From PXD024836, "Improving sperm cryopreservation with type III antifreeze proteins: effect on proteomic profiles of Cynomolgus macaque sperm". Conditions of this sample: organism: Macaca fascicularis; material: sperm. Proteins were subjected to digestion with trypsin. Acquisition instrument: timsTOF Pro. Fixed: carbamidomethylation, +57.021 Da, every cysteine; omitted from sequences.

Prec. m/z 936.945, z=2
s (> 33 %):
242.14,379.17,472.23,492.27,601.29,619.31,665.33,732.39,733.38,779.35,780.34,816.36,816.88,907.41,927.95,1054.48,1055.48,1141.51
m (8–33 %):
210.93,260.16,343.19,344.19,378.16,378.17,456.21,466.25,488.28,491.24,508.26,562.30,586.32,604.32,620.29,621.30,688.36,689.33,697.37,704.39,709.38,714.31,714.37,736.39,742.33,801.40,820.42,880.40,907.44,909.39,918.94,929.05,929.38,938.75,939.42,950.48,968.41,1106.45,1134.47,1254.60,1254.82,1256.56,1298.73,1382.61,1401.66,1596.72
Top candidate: LQTEFLSFQDGDFPTK
Certainty: 99%
Not ruled out: none
PTMs: none
Elemental formula: C86H125N19O28
Matched intensity: 44%
Bond coverage: 10 of 15
Termini: one end was not made by the enzyme
Residues whose order the peaks leave open: D10-D12, F13-K16
Fragment ions:
| m/z | ion |
|---|---|
| 242.14 | b2 |
| 343.19 | b3 |
| 472.23 | b4 |
| 491.24 | internal-TEFL |
| 492.27 | y4 |
| 601.29 | b5-H2O |
| 619.31 | b5 |
| 704.39 | a6 |
| 714.37 | b6-H2O |
| 732.39 | b6 |
| 779.35 | y7 |
| 801.40 | b7-H2O |
| 816.36 | y14²⁺ |
| 880.40 | y15²⁺ |
| 907.41 | y8 |
| 927.95 | precursor-H2O²⁺ |
| 1054.48 | y9 |
| 1141.51 | y10 |
| 1254.60 | y11 |
| 1401.66 | y12 |